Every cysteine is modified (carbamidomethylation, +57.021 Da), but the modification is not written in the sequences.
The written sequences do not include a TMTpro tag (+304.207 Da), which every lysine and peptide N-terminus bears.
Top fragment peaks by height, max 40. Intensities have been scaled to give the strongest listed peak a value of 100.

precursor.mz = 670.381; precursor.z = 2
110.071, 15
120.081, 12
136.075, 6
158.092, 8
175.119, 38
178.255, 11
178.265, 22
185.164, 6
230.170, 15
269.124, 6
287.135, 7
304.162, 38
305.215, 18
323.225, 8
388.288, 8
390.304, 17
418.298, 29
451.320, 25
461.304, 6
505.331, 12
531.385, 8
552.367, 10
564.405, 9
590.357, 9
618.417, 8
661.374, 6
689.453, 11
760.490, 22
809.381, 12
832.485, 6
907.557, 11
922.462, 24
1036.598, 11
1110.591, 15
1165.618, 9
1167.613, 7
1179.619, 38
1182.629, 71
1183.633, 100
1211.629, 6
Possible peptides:
#1 IISAAFEER, probability 99%
Molecular formula: C54[13C]7H99N13[15N]2O18; Calculated monoisotopic mass: 1338.7468 Da; Intensity explained: 40%; Bonds covered: 8 of 8; Protein's organism: Mus musculus; Observed mass: 1338.747 Da
Annotated peaks: 120.081 (imm. F), 158.092 (y1-NH3), 175.119 (y1), 287.135 (y2-NH3), 304.162 (y2), 305.215 (intact tag), 390.304 (a1), 418.298 (b1), 531.385 (b2), 618.417 (b3), 661.374 (p-H2O²⁺), 689.453 (b4), 760.490 (b5), 809.381 (y7), 907.557 (b6), 922.462 (y8), 1036.598 (b7)

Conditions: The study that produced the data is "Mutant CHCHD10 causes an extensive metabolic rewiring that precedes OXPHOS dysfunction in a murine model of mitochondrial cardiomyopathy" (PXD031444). Organism: Mus musculus. The peptides come from proteins digested with trypsin. Fragmentation by HCD; spectra measured on Orbitrap Fusion Lumos.